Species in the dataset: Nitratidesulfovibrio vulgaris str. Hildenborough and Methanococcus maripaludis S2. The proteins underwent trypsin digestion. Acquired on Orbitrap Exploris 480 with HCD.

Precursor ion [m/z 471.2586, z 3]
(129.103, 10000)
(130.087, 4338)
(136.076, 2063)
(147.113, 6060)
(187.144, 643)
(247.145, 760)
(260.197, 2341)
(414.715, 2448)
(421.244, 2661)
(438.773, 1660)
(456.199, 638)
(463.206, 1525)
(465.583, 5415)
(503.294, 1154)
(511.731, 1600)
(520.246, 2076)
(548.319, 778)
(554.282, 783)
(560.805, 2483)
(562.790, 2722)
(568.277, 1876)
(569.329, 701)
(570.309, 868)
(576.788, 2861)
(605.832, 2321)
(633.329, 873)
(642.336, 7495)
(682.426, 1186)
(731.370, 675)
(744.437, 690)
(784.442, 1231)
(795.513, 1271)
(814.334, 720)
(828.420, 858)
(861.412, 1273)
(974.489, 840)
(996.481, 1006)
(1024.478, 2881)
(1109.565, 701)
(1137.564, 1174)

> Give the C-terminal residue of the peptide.
Lysine (K).

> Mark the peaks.
129.103	y1-H2O
130.087	y1-NH3
136.076	immonium Y
147.113	y1
187.144	y3²⁺
260.197	y2
438.773	y7²⁺
463.206	b7-NH3²⁺
465.583	p-NH3³⁺
503.294	y8²⁺
511.731	b8-NH3²⁺
520.246	b8²⁺
560.805	y9²⁺
568.277	b9-NH3²⁺
576.788	b9²⁺
633.329	b10²⁺
642.336	y10²⁺

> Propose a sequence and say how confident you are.
KYDESRYPILK
Confidence: 99%
Also possible: none in contention

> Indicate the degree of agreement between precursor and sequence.
The theoretical m/z is 471.2575, which gives an error of +2.3 ppm.

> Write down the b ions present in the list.
b8, b9 and b10.

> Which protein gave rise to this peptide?
Replication protein A (rpa, Q6LYF9, Methanococcus maripaludis), residues 161 to 171.